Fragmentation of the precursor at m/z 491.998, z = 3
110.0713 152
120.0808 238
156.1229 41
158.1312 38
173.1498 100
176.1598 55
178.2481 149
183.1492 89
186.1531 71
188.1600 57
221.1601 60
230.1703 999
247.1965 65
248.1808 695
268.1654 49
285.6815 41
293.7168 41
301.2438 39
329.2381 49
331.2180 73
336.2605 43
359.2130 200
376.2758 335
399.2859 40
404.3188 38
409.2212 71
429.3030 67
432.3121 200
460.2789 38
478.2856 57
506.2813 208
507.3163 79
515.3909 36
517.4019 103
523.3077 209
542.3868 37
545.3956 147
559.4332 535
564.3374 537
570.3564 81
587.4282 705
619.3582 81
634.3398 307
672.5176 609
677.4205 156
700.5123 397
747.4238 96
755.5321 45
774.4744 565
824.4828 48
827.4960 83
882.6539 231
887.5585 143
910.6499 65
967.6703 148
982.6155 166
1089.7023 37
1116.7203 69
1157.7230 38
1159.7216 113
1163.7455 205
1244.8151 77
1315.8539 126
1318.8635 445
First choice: (tmt)-K(tmt)LPIGMK(tmt) [high]
Mods: a TMT 6/10/11-plex tag on the N-terminus, a TMT 6/10/11-plex tag on K1 and a TMT 6/10/11-plex tag on K7
Calculated monoisotopic mass: 1472.9721 Da
Intensity explained: 50%
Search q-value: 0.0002
Measured neutral mass: 1472.972 Da
Order not fixed by the main ion series: none
Ion assignments: 230.1703: whole tag | 268.1654: internal PIG | 376.2758: y1 | 399.2859: b3^2+ | 507.3163: y2 | 559.4332: a1 | 564.3374: y3 | 587.4282: b1 | 672.5176: a2 | 677.4205: y4 | 700.5123: b2 | 774.4744: y5 | 882.6539: a4 | 887.5585: y6 | 910.6499: b4 | 967.6703: b5

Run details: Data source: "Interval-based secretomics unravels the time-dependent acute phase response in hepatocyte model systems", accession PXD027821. The sample under study is from Homo sapiens. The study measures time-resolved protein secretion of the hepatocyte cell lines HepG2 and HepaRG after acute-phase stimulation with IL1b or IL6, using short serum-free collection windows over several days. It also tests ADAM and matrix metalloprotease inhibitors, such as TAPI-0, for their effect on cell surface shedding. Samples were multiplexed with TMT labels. The protein sample was treated with trypsin for digestion. Recorded on Q Exactive.